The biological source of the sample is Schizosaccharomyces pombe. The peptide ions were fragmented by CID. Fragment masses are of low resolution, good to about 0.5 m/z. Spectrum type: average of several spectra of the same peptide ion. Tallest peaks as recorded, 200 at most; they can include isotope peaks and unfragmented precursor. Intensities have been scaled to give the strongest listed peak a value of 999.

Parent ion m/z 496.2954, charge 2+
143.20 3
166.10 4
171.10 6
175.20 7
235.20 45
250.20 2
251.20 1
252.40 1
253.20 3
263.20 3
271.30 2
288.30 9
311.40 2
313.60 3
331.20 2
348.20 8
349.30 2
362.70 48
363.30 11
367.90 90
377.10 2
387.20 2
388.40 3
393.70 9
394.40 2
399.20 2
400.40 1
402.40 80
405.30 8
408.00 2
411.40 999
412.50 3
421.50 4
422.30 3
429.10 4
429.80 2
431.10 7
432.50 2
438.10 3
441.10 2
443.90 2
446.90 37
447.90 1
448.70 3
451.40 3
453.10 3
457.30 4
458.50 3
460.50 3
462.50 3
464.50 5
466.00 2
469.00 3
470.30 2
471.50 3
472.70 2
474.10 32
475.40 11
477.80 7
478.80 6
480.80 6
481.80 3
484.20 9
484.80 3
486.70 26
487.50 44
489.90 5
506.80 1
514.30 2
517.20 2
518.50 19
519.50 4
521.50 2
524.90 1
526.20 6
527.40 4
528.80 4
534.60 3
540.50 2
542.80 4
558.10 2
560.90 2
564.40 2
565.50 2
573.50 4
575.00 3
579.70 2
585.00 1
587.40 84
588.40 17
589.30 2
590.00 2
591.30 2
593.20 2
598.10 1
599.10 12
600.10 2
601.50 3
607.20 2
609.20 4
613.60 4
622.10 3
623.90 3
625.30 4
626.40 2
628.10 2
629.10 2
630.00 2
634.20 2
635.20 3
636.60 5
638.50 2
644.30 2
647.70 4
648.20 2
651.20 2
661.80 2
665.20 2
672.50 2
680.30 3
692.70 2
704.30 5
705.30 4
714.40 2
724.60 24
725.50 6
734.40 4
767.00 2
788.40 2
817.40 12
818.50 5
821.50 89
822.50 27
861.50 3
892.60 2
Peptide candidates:
- VAPHLWLR (99%)
Calculated mass: 990.5763 Da
Intensity explained: 66%
Bond coverage: 4 of 7
Source protein: Saccharopine dehydrogenase [NAD(+), L-lysine-forming] (lys3, Q09694)
Location: 2-9
Species: Schizosaccharomyces pombe
Stretches of unproven order: L5-R8
Peak identities:
362.70 y5++
411.40 y6++
446.90 y7++
487.50 parent-H2O++
587.40 y4
588.40 y4 isotope
724.60 y5
725.50 y5 isotope
821.50 y6
822.50 y6 isotope